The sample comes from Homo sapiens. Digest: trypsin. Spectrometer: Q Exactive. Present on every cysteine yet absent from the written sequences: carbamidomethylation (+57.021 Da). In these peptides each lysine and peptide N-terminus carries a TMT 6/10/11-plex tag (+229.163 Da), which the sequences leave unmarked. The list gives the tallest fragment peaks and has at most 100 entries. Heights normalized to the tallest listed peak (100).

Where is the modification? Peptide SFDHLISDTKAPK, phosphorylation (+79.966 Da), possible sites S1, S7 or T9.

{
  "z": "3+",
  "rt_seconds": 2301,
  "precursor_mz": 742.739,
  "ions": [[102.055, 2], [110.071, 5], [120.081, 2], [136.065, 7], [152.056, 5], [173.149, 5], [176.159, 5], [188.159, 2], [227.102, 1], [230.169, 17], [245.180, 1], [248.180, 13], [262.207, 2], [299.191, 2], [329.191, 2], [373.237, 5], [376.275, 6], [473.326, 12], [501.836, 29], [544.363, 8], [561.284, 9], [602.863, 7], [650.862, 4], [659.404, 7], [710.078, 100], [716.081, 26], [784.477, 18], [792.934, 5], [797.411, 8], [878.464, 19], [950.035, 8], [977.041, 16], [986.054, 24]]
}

Ion(s) y7²⁺ at 602.863, y8²⁺ at 659.404 and y10²⁺ at 784.477: match for S1, no match for S7. The observation of y5²⁺ at 501.836, y7²⁺ at 602.863 and y10²⁺ at 784.477 is consistent with S1 and inconsistent with T9. The peptide is S(ph)FDHLISDTKAPK; the site is S1.

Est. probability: 99%
Peak annotations:
mz,ion
110.071,immonium H
120.081,immonium F
230.169,intact tag
376.275,y1
473.326,y2
501.836,y5²⁺
544.363,y3
561.284,b3-H3PO4
602.863,y7²⁺
659.404,y8²⁺
710.078,prec-H3PO4³⁺
784.477,y10²⁺
792.934,b10-H3PO4²⁺